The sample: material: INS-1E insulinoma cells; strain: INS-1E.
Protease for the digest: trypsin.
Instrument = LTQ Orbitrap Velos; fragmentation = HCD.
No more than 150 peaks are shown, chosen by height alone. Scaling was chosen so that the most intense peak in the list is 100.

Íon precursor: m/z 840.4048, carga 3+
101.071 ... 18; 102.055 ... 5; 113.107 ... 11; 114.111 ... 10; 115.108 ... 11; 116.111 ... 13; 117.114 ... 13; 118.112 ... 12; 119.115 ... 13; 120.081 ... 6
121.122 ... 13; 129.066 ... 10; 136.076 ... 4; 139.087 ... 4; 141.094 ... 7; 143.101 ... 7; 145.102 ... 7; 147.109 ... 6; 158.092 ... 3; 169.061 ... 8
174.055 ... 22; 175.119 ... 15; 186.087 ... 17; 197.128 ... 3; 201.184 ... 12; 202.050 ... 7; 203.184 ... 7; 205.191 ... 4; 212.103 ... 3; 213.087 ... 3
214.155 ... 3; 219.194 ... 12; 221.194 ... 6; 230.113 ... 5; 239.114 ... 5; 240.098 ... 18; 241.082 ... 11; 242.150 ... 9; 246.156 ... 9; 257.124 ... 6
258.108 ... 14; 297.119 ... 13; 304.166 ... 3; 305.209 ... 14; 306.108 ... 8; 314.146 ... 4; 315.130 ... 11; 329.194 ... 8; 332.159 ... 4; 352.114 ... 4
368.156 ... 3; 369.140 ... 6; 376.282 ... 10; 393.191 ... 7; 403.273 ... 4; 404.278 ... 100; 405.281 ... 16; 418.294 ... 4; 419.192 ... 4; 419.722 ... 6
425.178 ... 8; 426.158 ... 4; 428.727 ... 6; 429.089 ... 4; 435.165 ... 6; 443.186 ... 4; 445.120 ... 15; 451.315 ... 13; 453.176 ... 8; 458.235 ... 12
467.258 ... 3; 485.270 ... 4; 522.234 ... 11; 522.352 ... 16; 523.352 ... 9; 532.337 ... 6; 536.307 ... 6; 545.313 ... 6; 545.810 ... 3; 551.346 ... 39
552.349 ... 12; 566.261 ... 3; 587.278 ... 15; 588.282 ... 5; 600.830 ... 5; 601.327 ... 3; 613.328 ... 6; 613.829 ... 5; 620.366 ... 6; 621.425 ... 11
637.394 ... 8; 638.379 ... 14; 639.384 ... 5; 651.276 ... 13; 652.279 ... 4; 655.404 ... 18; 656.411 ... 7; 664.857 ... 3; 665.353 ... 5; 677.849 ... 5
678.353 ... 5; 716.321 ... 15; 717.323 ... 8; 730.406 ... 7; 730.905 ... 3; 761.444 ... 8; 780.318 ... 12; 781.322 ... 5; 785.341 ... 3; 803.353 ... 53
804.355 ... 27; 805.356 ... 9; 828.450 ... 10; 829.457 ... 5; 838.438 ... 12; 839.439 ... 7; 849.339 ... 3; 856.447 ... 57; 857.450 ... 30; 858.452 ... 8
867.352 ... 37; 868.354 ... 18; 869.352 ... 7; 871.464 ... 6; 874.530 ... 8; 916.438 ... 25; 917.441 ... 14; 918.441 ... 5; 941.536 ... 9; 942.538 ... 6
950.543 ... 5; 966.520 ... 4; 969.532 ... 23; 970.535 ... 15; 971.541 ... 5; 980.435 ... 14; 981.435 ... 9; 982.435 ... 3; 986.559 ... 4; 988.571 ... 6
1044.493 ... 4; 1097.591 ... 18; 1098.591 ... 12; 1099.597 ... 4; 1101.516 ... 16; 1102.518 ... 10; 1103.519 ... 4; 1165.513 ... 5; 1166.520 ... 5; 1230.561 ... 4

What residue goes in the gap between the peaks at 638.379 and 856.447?
Observed 218.068, residue mass 218.069, matched to tryptophan (W) with dioxidation.

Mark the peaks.
404.278 → b_1
856.447 → b_4
803.353 → y_7-CH4SO
551.346 → b_2
867.352 → y_7
857.450 → b_4 isotope
804.355 → y_7-CH4SO isotope
916.438 → y_8-CH4SO
969.532 → b_5
1097.591 → b_6
868.354 → y_7 isotope
101.071 → imm Q
1101.516 → y_10-CH4SO
405.281 → b_1 isotope
175.119 → y_1
970.535 → b_5 isotope
587.278 → y_5-CH4SO
716.321 → y_6-CH4SO
980.435 → y_8
305.209 → tag ion
638.379 → b_3
917.441 → y_8-CH4SO isotope
297.119 → int QEG-H2O
651.276 → y_5
116.111 → reporter ion
121.122 → reporter ion
117.114 → reporter ion
119.115 → reporter ion
1098.591 → b_6 isotope
118.112 → reporter ion
552.349 → b_2 isotope
780.318 → y_6
458.235 → y_4-CH4SO
838.438 → b_4-H2O
115.108 → reporter ion
315.130 → int QEG
113.107 → reporter ion
522.234 → y_4
1102.518 → y_10-CH4SO isotope
114.111 → reporter ion
376.282 → a_1
828.450 → a_4
981.435 → y_8 isotope
941.536 → a_5
805.356 → y_7-CH4SO 2nd isotope
246.156 → y_2
858.452 → b_4 2nd isotope
453.176 → int FSW(diox)
329.194 → y_3-CH4SO
425.178 → y_7-H2O++
717.323 → y_6-CH4SO isotope
393.191 → y_3
869.352 → y_7 2nd isotope
839.439 → b_4-H2O isotope
435.165 → int FSW(diox)-H2O
620.366 → b_3-H2O
942.538 → a_5 isotope
1165.513 → y_10
829.457 → a_4 isotope
781.322 → y_6 isotope
588.282 → int W(diox)LQQ
1166.520 → y_10 isotope
639.384 → b_3 isotope
971.541 → b_5 2nd isotope
918.441 → y_8-CH4SO 2nd isotope
102.055 → imm E
652.279 → y_5 isotope
1099.597 → b_6 2nd isotope
1103.519 → y_10-CH4SO 2nd isotope
443.186 → int QQEG
1230.561 → y_11-CH4SO
1044.493 → y_9-CH4SO
419.192 → int SW(diox)L
849.339 → y_7-H2O
158.092 → y_1-NH3
566.261 → int FSW(diox)L
982.435 → y_8 2nd isotope

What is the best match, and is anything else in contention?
{"(itraq8)-VFSW(diox)LQQEGQLSEEEM(ox)AR": "90%"}

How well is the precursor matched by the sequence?
The calculated m/z equals 840.4057; accordingly, the error equals -1.1 ppm.

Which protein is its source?
Trifunctional purine biosynthetic protein adenosine-3 (Gart, A6JLG8, Rattus norvegicus), residues 712 to 729.

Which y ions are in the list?
y1, y2, y3, y4, y5, y6, y7, y8 and y10.